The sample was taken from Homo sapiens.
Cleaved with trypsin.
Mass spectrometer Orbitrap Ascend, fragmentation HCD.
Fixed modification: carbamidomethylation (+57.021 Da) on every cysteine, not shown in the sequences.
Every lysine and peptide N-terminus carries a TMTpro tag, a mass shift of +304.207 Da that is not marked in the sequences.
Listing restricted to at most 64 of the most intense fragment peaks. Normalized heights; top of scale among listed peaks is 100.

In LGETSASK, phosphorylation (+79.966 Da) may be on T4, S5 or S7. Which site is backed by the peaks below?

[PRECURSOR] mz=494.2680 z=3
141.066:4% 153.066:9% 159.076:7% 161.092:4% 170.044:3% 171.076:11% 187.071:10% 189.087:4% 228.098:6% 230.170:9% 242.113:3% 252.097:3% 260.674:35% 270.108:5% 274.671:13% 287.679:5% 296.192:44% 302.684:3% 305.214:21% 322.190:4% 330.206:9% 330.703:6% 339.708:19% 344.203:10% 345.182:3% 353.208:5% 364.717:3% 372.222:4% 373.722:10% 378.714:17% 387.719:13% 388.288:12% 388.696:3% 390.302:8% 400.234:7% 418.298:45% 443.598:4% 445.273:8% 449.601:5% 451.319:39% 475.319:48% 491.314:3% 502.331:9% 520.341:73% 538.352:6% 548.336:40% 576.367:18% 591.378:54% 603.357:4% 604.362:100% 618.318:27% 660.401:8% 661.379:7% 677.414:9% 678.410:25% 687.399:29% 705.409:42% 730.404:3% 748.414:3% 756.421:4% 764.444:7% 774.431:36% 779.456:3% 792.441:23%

The answer is S7, corresponding to LGETSAS(ph)K. When tested against y3++ at 345.182, y2 at 618.318 and b5 at 792.441, the placement at S7 holds and the placement at S5 does not. S7, not T4, is consistent with y2 at 618.318, b4 at 705.409 and b5 at 792.441.

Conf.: almost certain
Fragment assignments:
int SA-H2O 141.066
int SA 159.076
int TS-CO 161.092
int TS-H2O 171.076
int GE 187.071
int TS 189.087
y2-H3PO4++ 260.674
y3-H3PO4++ 296.192
tag ion 305.214
y4-H3PO4++ 339.708
y3++ 345.182
y4++ 388.696
a1 390.302
b1 418.298
y1 451.319
b2 475.319
y2-H3PO4 520.341
a3 576.367
y3-H3PO4 591.378
b3 604.362
y2 618.318
a4 677.414
y4-H3PO4 678.410
b4-H2O 687.399
b4 705.409
a5 764.444
b5-H2O 774.431
y5-H3PO4 779.456
b5 792.441